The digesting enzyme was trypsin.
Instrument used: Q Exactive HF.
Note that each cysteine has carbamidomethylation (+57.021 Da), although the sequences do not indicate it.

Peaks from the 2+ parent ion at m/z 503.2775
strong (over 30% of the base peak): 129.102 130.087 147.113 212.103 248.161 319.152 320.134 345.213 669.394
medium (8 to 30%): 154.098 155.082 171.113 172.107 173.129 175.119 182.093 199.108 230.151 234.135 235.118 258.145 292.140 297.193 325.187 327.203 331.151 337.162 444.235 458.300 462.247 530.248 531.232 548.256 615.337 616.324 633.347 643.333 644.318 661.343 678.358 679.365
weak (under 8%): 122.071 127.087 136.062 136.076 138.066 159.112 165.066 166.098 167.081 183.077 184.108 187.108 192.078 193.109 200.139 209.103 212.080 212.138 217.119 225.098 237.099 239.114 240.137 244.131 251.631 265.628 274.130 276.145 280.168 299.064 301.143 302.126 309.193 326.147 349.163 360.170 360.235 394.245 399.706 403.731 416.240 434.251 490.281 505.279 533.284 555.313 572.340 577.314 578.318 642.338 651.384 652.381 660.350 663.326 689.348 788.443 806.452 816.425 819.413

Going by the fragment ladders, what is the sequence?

Charge 2+ and m/z 503.2775 put the neutral mass of the precursor at 1004.540 Da.

y series, reading in from the C-terminus, initial value water plus a proton (19.018):
y1 147.113: +128.095 = K
y2 248.161: +101.048 = T
y3 345.213: +97.052 = P
y4 458.300: +113.087 = L/I
y5 572.340: +114.040 = N
y6 669.394: +97.054 = P
y7 806.452: +137.058 = H
How far from the last y ion to MH+? 199.10 = a gap (could be A + Q, in either order)

b ions: N-terminus first, starting mass one proton (1.007):
b ion 337.162: +336.155 = an unresolved gap
b ion 548.256: +211.094 = a gap (could be N + P, in either order)
b ion 661.343: +113.087 = L/I
Between the last b ion and the whole peptide (MH+ - H2O): 326.19 = an unresolved gap

Result: <199.10>HPNLPTK, incomplete where a mass is shown. Each L may be isoleucine.

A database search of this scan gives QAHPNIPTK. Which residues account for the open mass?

QA accounts for the 199.10 gap (calc. 199.096).
Total: 1004.540 Da calculated, 1004.540 Da from the precursor.

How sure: 99%
Fragment annotation:
y(1)-H2O	129.102
y(1)-NH3	130.087
y(1)	147.113
PT-CO internal	171.113
a(2)	172.107
b(2)-H2O	182.093
b(2)-NH3	183.077
PN-CO internal	184.108
PT internal	199.108
AH internal	209.103
PN internal	212.103
y(2)-H2O	230.151
HP internal	235.118
y(2)	248.161
b(5)-H2O++	265.628
b(3)-H2O	319.152
b(3)-NH3	320.134
PNI internal	325.187
y(3)-H2O	327.203
b(3)	337.162
y(3)	345.213
HPN internal	349.163
y(7)++	403.731
y(4)	458.300
HPNI internal	462.247
b(5)-H2O	530.248
b(5)-NH3	531.232
b(5)	548.256
y(5)-NH3	555.313
y(5)	572.340
a(6)	633.347
b(6)-H2O	643.333
b(6)-NH3	644.318
y(6)-H2O	651.384
b(6)	661.343
y(6)	669.394
y(7)-H2O	788.443
y(7)	806.452
Probably mixed in: TSHTSIMAR, 2+, precursor 502.25. Ions: y(1) 175.119, b(3) 326.147, y(4) 490.281, y(5) 577.314, y(6) 678.358